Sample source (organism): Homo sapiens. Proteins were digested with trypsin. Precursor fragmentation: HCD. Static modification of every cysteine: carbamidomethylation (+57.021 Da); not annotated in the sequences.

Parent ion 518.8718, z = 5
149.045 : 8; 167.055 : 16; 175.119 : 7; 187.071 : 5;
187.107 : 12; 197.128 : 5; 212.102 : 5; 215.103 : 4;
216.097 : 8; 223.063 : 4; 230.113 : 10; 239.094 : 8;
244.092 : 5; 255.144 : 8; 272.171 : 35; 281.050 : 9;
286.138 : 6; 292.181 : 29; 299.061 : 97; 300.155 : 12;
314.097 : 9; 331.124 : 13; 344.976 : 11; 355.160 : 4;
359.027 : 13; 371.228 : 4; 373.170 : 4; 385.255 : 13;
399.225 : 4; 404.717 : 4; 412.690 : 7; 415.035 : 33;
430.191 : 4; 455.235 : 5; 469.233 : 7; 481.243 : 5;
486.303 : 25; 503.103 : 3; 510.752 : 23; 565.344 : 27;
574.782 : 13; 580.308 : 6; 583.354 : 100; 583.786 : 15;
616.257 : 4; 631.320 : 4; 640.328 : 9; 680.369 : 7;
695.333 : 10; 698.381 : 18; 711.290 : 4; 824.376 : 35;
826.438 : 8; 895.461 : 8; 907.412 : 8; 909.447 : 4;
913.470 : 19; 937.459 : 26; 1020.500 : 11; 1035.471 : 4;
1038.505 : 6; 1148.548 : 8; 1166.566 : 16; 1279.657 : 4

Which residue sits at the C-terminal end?
The residue is arginine (R).

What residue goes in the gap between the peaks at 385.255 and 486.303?
A gap of 101.048 fits threonine (T), residue mass 101.048.

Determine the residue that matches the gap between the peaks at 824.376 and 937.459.
The match is leucine or isoleucine (L/I): gap 113.083, residue mass 113.084.

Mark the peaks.
175.119 (y1), 187.071 (internal-AD), 187.107 (internal-VS), 197.128 (b2-H2O), 212.102 (internal-TQ-H2O), 215.103 (internal-VD), 216.097 (internal-SQ), 230.113 (internal-TQ), 244.092 (internal-QD), 255.144 (y2-NH3), 272.171 (y2), 286.138 (internal-ADV), 292.181 (y5^2), 300.155 (internal-IAD), 331.124 (internal-SQD), 373.170 (internal-ADVS), 385.255 (y3), 399.225 (internal-IADV), 404.717 (y7-H2O^2), 412.690 (b7^2), 430.191 (internal-DVSQ), 469.233 (b8^2), 481.243 (b4), 486.303 (y4), 510.752 (b9-H2O^2), 565.344 (y5-H2O), 574.782 (b10-H2O^2), 580.308 (b5), 583.354 (y5), 583.786 (b10^2), 631.320 (b11-H2O^2), 640.328 (b11^2), 680.369 (y6-H2O), 695.333 (b6), 698.381 (y6), 824.376 (b7), 826.438 (y7), 895.461 (y8-H2O), 913.470 (y8), 937.459 (b8), 1020.500 (b9-H2O), 1038.505 (b9), 1148.548 (b10-H2O), 1166.566 (b10), 1279.657 (b11)

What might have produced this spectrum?
ITHEVDELTQIIADVSQDPTLPR (secure)